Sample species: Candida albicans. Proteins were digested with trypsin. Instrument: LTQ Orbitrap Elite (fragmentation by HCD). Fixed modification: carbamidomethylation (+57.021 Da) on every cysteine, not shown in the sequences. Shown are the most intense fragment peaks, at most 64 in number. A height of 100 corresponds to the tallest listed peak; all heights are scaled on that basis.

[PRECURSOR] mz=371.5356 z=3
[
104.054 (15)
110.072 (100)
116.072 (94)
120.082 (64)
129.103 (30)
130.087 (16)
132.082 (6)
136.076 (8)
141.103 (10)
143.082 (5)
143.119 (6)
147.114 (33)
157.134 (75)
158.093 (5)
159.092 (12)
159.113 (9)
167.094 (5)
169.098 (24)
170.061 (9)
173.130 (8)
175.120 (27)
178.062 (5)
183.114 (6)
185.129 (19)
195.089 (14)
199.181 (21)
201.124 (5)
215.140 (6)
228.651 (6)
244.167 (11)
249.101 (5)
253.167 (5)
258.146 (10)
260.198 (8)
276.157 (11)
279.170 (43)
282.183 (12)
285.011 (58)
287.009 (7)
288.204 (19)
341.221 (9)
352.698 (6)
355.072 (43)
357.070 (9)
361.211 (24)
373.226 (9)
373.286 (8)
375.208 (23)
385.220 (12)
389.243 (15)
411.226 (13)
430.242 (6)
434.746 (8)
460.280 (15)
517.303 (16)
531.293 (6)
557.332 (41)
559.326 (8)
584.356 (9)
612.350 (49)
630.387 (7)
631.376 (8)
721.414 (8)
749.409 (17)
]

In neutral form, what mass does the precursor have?
1111.585 Da, which is the difference m/z − 1.00728 multiplied by 3.

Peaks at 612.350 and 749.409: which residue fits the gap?
Measured gap 137.059 versus residue mass 137.059: a match to histidine (H).

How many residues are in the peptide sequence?
9 residues.

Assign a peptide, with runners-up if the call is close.
- LRDVQHFTP - 90%

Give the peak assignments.
116.072 [y1]; 385.220 [b3]; 612.350 [b5]; 749.409 [b6]; 375.208 [b6++]; 253.167 [b2-NH3]; 584.356 [a5]; 721.414 [a6]; 110.072 [imm. H]; 120.082 [imm. F]

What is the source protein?
NAD-dependent epimerase/dehydratase domain-containing protein (CAALFM_C301610WA, A0A1D8PJA6), residues 378 to 386.

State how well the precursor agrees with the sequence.
We calculate m/z 371.5331, so the error is +6.8 ppm.

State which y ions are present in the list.
y1.

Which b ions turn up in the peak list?
b3, b5 and b6.